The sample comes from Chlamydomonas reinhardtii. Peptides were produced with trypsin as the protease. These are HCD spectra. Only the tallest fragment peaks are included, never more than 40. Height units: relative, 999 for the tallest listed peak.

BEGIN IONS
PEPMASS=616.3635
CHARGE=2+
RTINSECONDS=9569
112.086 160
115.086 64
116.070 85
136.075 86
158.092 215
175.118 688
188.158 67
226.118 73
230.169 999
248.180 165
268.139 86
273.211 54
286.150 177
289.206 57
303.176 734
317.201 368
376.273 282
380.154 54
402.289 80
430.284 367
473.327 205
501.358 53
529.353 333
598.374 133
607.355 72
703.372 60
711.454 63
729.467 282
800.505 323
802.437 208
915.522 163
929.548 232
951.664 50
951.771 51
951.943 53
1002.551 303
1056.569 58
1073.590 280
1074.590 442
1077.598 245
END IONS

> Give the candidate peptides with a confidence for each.
[TMT6plex]-SLVSLAEQR
Match confidence: almost certain

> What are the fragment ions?
y1 +R	175.118
y2 +Q	303.176
y6	703.372
y7 +V	802.437
y8 +L	915.522
b1 +[TMT6plex]-S	317.201
b2 +L	430.284
b3 +V	529.353
b5 +SL	729.467
b6 +A	800.505
b7 +E	929.548
y1-NH3	158.092
y2-NH3	286.150
b4-H2O	598.374
b5-H2O	711.454
a1	289.206
a2	402.289
a3	501.358
parent-H2O 2+	607.355
immonium R-NH3	112.086
tag ion	230.169

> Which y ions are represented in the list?
y1, y2, y6, y7 and y8.

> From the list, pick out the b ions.
b1, b2, b3, b5, b6 and b7.

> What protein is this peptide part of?
Uncharacterized protein (CHLRE_17g703850v5, A8IPZ5), residues 371 to 379 (other genes whose proteins hold it: 1).